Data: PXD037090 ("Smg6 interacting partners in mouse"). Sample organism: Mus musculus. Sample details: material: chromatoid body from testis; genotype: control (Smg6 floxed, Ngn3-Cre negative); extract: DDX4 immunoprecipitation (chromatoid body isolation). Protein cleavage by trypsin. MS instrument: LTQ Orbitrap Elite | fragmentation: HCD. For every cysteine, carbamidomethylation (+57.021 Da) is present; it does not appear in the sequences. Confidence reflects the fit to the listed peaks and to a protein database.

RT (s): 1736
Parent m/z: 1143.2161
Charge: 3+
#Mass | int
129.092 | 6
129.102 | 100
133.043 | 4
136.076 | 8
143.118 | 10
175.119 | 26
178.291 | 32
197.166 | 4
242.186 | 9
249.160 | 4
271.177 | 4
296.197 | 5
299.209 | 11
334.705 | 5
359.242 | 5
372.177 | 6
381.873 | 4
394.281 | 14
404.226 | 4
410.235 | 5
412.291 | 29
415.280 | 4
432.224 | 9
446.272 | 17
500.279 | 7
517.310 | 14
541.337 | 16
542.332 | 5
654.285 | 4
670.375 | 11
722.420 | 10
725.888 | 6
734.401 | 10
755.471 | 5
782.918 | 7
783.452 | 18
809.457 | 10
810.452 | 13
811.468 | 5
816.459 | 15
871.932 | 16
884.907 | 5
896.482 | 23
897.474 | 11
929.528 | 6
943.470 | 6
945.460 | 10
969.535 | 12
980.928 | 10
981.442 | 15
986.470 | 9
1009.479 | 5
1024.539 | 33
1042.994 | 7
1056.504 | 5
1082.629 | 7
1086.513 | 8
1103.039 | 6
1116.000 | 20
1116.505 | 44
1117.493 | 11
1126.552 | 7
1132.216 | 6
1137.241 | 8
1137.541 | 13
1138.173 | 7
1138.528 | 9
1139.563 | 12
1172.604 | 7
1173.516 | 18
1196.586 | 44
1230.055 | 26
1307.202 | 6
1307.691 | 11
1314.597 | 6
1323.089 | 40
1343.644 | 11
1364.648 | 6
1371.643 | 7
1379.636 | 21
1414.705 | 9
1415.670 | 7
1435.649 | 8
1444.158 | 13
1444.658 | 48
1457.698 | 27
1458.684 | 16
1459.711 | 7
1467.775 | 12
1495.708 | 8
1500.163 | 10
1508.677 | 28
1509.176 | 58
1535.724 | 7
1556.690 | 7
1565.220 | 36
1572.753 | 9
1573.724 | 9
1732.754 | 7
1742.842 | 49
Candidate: GLKLEELWLDRNPMCDNFGDQSSYISAIR
Confidence: 99%
Could also be: none found
Elemental formula: C149H231N41O48S2
Theoretical neutral mass: 3426.6337 Da
Precursor error: -2.1 ppm
Explained intensity: 57%
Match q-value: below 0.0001
Protein match: Nuclear RNA export factor 1 (Nxf1, Q99JX7)
Location: 313-341
Precursor neutral mass: 3426.626 Da
What each peak is: 175.119 y1+, 359.242 y3+, 446.272 y4+, 722.420 y6+, 809.457 y7+, 896.482 y8+, 1024.539 y9+, 1139.563 y10+, 1196.586 y11+, 1343.644 y12+, 1457.698 y13+, 1732.754 y15+, 980.928 y17++, 1116.000 y19++, 1173.516 y20++, 1230.055 y21++, 1323.089 y22++, 1379.636 y23++, 1444.158 y24++, 1508.677 y25++, 1565.220 y26++, 1086.513 y27+++, 299.209 b3+, 412.291 b4+, 541.337 b5+, 670.375 b6+, 783.452 b7+, 969.535 b8+, 1082.629 b9+, 1467.775 b12+, 734.401 b12++, 782.918 b13++, 1042.994 b17++, 271.177 y2-NH3+, 542.332 y5-NH3+, 1314.597 y22-NH3++, 1435.649 y24-NH3++, 1500.163 y25-NH3++, 1556.690 y26-NH3++, 394.281 b4-H2O+, 725.888 b12-NH3++, 143.118 a2+, 1137.541 parent-NH3+++, 242.186 internal LK, 372.177 internal LEE, 133.043 imm(C(cam)), 136.076 imm(Y), 1116.505 y19++ 13C, 1509.176 y25++ 13C
Apparently also in the isolation window: VGIGAFPTEQDNEIGELLQTR (2+, m/z 1144.08): 404.226 y3+, 517.310 y4+, 816.459 y7+, 1742.842 y15+